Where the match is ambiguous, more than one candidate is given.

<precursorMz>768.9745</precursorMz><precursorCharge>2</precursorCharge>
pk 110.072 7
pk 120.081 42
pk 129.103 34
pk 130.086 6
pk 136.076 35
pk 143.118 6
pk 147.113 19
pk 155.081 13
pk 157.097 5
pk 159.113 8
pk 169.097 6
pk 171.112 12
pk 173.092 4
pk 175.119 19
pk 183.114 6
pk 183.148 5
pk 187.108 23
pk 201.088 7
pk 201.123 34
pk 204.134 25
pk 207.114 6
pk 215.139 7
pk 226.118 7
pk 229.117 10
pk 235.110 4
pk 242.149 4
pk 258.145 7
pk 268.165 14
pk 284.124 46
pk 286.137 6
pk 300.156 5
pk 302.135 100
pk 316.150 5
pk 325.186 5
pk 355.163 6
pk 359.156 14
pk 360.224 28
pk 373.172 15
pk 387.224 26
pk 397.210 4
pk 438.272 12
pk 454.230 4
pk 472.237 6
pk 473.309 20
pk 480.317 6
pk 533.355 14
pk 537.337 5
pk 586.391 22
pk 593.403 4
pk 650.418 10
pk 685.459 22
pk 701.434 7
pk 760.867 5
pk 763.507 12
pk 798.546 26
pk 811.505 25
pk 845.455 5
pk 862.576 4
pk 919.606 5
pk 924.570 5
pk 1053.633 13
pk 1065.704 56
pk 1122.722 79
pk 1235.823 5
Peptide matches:
  VSDIGPGLLVLLGVGK - high
Chemical formula: C71H125N17O20
Calculated mass: 1535.9287 Da
Intensity explained: 68%
Bond coverage: 11 of 15
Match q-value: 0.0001
Protein: D-aminoacyl-tRNA deacylase (dtd, Q1DDE5)
Stretches of unproven order: V1-S2, P6-L8, G13-V14
Assignments: {"129.103": "y1-H2O", "130.086": "y1-NH3", "143.118": "int. IG-CO", "147.113": "y1", "155.081": "int. GP", "157.097": "int. GV", "159.113": "a2", "169.097": "b2-H2O", "171.112": "int. IG", "187.108": "b2", "201.123": "int. DI-CO", "204.134": "y2", "229.117": "int. DI", "268.165": "int. IGP", "284.124": "b3-H2O", "286.137": "int. DIG", "302.135": "b3", "316.150": "int. SDI", "325.186": "int. IGPG", "360.224": "y4", "373.172": "int. SDIG", "397.210": "b4-H2O", "454.230": "b5-H2O", "472.237": "b5", "473.309": "y5", "480.317": "int. PGLLV", "533.355": "y11^2", "586.391": "y6", "593.403": "int. PGLLVL", "685.459": "y7", "798.546": "y8", "1065.704": "y11", "1122.722": "y12"}

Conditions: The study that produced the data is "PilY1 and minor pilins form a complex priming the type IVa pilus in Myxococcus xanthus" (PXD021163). Sample: Myxococcus xanthus DK 1622. Enzyme used for proteolysis: trypsin. The mass spectrometer used for acquisition was Q Exactive.